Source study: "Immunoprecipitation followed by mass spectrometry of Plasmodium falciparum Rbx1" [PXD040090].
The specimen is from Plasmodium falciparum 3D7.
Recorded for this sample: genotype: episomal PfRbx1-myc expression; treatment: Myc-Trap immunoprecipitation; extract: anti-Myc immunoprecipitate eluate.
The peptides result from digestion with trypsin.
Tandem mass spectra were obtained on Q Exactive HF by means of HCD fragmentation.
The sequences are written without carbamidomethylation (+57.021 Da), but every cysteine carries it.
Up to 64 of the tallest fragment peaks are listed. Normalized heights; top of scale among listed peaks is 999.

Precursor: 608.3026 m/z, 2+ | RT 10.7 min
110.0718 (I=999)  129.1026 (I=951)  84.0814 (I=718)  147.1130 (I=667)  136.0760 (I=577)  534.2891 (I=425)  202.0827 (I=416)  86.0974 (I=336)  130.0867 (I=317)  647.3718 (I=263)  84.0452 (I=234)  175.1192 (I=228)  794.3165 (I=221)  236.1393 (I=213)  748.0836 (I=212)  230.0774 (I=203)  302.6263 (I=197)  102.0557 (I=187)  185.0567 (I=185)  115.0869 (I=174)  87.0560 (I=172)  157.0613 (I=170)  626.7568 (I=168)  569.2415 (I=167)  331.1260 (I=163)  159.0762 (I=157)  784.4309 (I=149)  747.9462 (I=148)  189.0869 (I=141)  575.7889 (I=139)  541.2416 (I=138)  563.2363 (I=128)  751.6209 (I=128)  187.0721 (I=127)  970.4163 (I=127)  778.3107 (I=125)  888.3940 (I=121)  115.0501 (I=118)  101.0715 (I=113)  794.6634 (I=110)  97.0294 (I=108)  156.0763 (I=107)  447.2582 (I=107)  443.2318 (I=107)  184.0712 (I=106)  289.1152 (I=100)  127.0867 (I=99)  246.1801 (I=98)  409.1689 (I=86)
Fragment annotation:
  147.1130 y1 +K
  246.1801 y2 +V
  447.2582 y4 +SN
  534.2891 y5 +S
  647.3718 y6 +I
  784.4309 y7 +H
  202.0827 b2 +SN
  331.1260 b3 +E
  970.4163 b9
  129.1026 y1-H2O
  130.0867 y1-NH3
  184.0712 b2-H2O
  185.0567 b2-NH3
  289.1152 internal SSN
  84.0452 immonium E-H2O
  84.0814 immonium K-NH3
  86.0974 immonium L/I
  87.0560 immonium N
  102.0557 immonium E
  110.0718 immonium H
Top hit: SNETHISSNVK (prob. 99%)
Mods: none
Intensity explained: 59%
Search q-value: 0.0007
Organism: Plasmodium falciparum